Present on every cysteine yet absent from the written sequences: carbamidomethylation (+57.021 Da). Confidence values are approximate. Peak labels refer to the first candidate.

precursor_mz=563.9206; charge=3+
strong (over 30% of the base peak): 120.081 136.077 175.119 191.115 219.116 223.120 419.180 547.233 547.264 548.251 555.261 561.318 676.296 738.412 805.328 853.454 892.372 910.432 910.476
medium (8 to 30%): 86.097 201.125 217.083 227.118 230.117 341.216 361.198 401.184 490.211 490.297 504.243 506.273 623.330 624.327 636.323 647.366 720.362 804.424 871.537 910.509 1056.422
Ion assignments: 120.081 = immonium F, 191.115 = a2, 676.296 = y6, 892.372 = y8, 805.328 = y7, 419.180 = y3, 219.116 = b2, 175.119 = y1, 136.077 = immonium Y, 401.184 = y3-H2O
Match: AFVSMVYSEEGAEDR - 90%
PTMs: none
Molecular formula: C72H108N18O27S
Calculated monoisotopic mass: 1688.7352 Da
Share of listed intensity explained: 36%
Organism: Homo sapiens

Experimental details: The sample was prepared from Homo sapiens. Conditions of this sample: strain: 585A1 induced pluripotent stem cell line; material: cells. The proteins were cleaved with trypsin. For these measurements the instrument was TripleTOF 5600.